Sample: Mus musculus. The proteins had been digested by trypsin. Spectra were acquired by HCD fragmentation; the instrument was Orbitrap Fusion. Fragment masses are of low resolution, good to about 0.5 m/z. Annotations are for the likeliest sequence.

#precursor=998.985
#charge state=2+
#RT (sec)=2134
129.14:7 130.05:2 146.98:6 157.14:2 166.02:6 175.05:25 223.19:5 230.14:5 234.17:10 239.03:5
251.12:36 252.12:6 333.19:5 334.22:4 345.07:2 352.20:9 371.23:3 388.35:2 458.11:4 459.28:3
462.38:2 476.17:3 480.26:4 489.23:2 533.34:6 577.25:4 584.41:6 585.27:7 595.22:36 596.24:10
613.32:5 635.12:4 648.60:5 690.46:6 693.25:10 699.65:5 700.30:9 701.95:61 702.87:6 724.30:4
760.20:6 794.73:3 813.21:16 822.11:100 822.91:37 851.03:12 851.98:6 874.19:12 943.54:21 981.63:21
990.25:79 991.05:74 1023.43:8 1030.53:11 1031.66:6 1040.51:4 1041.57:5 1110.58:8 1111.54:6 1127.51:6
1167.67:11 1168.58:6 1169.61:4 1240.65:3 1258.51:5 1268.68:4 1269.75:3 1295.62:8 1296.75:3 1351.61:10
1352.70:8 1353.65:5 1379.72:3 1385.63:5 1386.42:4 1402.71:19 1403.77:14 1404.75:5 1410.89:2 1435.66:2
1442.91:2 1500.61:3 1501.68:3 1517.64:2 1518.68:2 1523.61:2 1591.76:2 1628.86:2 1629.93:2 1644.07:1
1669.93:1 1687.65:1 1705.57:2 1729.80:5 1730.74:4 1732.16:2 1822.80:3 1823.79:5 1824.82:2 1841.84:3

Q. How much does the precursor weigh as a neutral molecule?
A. 1995.955 Da. Working: subtract the proton mass 1.00728 from the m/z, then multiply by 2.

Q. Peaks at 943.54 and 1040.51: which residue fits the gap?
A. The spacing of 96.97 matches proline (P), whose residue mass is 97.05.

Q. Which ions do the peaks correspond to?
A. 175.05 is y1; 388.35 is y3; 943.54 is y8; 1040.51 is y9; 1127.51 is y10; 1402.71 is y12; 701.95 is y12++; 874.19 is y15++; 251.12 is b2; 352.20 is b3; 480.26 is b4; 595.22 is b5; 1435.66 is b12; 1822.80 is b16; 157.14 is y1-H2O; 371.23 is y3-NH3; 1023.43 is y9-NH3; 1110.58 is y10-NH3; 1385.63 is y12-NH3; 1500.61 is y13-NH3; 1729.80 is y15-NH3; 462.38 is b4-H2O; 577.25 is b5-H2O; 1591.76 is b14-H2O; 223.19 is a2; 990.25 is prec-H2O++; 596.24 is b5 13C; 1111.54 is y10-NH3 13C; 1403.77 is y12 13C; 1501.68 is y13-NH3 13C; 1730.74 is y15-NH3 13C

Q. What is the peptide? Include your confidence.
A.
#1 LHTQDQFSPFSFSSGRR (99%)

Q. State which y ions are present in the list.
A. y1, y3, y8, y9, y10, y12 and y15.

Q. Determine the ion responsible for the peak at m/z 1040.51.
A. Identity of m/z 1040.51: y9 - the last 9 residues (PFSFSSGRR), charge 1+.

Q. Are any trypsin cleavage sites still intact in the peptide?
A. 1 missed: after R16.

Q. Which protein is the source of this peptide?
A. Methylcrotonoyl-CoA carboxylase subunit alpha, mitochondrial (Mccc1, Q99MR8), residues 524 to 540.